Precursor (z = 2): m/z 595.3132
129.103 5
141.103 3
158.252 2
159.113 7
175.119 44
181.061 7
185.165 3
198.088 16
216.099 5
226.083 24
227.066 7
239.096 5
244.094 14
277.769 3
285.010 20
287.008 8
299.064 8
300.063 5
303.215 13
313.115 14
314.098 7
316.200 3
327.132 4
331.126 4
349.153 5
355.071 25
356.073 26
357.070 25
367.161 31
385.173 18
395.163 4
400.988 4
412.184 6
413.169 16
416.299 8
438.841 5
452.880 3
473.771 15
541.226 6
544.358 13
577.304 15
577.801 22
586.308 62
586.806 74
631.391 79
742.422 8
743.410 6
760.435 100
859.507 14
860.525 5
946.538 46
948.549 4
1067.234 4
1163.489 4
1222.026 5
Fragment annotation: [(175.119, "y1"), (216.099, "a2"), (226.083, "b2-H2O"), (227.066, "b2-NH3"), (244.094, "b2"), (303.215, "y2"), (313.115, "b3-H2O"), (314.098, "b3-NH3"), (316.200, "y5²⁺"), (331.126, "b3"), (412.184, "b4-H2O"), (413.169, "b4-NH3"), (416.299, "y3"), (473.771, "y8²⁺"), (541.226, "b5-H2O"), (544.358, "y4"), (586.308, "parent-H2O²⁺"), (586.806, "parent-NH3²⁺"), (631.391, "y5"), (742.422, "y6-H2O"), (743.410, "y6-NH3"), (760.435, "y6"), (859.507, "y7"), (946.538, "y8")]
Assignment: QDSVESQLKR [confident]
Modified residues: none; Calculated mass: 1188.6099 Da; Bonds covered: 8 of 9; From protein: EEIG family member 2 (EEIG2, Q5T8I3); Location: 286-295; Species: Homo sapiens

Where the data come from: The sample derives from Homo sapiens. Protease used: trypsin. Precursors were fragmented using HCD.